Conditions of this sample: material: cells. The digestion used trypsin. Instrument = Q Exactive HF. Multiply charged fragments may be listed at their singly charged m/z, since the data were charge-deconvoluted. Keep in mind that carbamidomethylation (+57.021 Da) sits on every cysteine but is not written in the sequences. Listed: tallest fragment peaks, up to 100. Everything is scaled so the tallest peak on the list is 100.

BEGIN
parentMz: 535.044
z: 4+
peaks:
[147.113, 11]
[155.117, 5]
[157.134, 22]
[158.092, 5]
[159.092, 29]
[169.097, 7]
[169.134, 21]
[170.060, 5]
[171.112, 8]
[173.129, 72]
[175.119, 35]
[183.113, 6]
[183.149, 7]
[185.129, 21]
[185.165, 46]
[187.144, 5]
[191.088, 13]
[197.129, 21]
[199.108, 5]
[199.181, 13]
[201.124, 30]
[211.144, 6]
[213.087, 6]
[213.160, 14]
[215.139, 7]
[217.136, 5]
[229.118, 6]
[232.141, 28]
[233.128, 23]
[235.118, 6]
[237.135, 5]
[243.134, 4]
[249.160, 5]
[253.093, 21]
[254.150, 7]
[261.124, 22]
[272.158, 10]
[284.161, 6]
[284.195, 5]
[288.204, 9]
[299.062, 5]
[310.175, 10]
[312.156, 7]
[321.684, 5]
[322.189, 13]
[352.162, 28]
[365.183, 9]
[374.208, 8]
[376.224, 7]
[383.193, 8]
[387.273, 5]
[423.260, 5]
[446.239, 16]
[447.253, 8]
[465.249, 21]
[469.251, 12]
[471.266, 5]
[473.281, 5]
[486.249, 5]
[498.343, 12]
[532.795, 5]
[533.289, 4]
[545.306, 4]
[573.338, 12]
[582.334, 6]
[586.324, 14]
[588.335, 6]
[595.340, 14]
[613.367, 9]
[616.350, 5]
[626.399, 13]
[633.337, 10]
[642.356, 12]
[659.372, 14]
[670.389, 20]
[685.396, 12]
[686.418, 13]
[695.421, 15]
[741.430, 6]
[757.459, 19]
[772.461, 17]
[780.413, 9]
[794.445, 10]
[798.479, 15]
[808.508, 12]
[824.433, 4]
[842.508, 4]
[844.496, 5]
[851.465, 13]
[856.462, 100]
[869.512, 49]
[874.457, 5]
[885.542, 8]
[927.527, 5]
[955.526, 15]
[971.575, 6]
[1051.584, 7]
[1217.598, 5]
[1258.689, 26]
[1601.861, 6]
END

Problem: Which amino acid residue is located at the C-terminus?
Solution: Arginine, R.

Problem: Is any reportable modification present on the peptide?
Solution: No, nothing to report.

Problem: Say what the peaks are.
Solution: 175.119: y1, 232.141: y2, 446.239: y4, 545.306: y5, 642.356: y6, 321.684: y6++, 927.527: y9, 532.795: y10++, 1258.689: y12, 447.253: y17++++, 253.093: b2, 352.162: b3, 465.249: b4, 233.128: b4++, 633.337: b6, 780.413: b7, 158.092: y1-NH3, 670.389: y13-H2O++

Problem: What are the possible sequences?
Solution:
1) DHVLPAFVPPHATLPVVDGR (99%)